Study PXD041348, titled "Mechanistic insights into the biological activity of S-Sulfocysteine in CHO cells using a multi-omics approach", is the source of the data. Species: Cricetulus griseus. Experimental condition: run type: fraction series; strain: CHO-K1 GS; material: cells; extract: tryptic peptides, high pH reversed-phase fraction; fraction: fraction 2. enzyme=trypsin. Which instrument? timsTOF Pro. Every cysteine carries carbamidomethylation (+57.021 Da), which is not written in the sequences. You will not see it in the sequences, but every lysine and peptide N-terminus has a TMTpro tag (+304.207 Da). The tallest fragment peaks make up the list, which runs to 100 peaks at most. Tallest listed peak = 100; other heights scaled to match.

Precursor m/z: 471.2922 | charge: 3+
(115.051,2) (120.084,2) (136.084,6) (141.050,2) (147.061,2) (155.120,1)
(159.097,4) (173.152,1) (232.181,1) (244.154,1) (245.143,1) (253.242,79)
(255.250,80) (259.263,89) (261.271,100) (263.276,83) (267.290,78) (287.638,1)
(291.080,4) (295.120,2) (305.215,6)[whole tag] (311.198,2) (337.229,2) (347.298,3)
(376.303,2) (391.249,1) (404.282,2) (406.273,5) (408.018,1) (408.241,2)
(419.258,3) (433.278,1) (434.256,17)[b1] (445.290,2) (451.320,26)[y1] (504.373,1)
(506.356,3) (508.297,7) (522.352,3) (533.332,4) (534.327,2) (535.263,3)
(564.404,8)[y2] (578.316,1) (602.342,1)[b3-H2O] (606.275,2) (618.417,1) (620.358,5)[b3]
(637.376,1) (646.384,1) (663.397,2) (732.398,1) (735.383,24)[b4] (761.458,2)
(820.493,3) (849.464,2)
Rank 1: EVSDLIK (probable)
Modified residues: only the fixed ones
Elemental formula: C51[13C]14H112N10[15N]4O19
Monoisotopic mass: 1410.8579 Da
Backbone bonds with an ion: 5 of 6
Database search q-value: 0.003
Residues whose order the peaks leave open: V2-S3